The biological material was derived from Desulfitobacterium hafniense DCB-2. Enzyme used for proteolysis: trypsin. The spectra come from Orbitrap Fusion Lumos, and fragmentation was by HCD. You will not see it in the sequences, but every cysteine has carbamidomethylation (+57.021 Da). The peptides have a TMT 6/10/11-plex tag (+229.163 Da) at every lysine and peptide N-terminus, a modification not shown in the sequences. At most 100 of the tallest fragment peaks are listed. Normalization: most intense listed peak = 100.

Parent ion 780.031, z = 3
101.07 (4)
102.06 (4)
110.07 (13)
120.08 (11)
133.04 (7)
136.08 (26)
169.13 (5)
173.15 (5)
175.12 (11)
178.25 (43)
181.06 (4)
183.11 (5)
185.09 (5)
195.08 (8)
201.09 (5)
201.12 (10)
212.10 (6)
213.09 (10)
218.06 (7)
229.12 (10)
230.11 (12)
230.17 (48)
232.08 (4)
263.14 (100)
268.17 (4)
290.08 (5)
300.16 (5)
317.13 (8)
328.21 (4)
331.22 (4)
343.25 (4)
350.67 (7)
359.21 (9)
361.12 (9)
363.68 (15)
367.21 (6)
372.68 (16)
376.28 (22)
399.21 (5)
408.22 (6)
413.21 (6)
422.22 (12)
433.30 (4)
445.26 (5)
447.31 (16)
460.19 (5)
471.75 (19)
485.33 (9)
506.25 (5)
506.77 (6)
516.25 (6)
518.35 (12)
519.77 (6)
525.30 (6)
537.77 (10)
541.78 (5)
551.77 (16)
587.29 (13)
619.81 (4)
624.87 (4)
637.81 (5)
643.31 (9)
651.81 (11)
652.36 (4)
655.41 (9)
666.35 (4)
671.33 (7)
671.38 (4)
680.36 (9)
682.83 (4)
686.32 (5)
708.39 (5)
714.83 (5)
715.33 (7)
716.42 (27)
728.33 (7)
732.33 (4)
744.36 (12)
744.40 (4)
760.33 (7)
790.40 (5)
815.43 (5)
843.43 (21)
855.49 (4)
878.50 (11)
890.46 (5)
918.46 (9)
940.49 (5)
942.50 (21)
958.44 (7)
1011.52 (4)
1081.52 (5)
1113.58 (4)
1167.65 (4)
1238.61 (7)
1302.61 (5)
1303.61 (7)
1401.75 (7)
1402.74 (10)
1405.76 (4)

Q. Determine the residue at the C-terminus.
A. Phenylalanine, F.

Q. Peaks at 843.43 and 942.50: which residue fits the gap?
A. Spacing 99.07 -> valine (V), residue mass 99.07.

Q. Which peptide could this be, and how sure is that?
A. EM[+15.9949]HTVVCAECGVETQVPF
Certainty: 0.98

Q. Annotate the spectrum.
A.
- Imm-Q, 101.07
- Imm-E, 102.06
- Imm-H, 110.07
- Imm-F, 120.08
- Imm-C(cam), 133.04
- intact tag, 230.17
- y2, 263.14
- int CGV, 317.13
- a1, 331.22
- b1, 359.21
- int CAE, 361.12
- b4-H2O(2+), 363.68
- b4(2+), 372.68
- b5-H2O(2+), 413.21
- b5(2+), 422.22
- int VCAE, 460.19
- b6(2+), 471.75
- b2, 506.25
- b7(2+), 551.77
- b8(2+), 587.29
- b3, 643.31
- b9(2+), 651.81
- b4-CH4SO, 680.36
- b4, 744.36
- b11(2+), 760.33
- a5, 815.43
- b5, 843.43
- b6-CH4SO, 878.50
- b6, 942.50
- b9-CH4SO, 1238.61
- b9, 1302.61
- b9 isotope, 1303.61

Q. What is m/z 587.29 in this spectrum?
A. What appears at m/z 587.29 is b8(2+), namely the first 8 residues (EMHTVVCA), charge 2+.

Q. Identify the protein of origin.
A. Uncharacterized protein (Dhaf_4753, B8FYZ6), residues 59 to 76.

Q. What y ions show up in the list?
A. y2.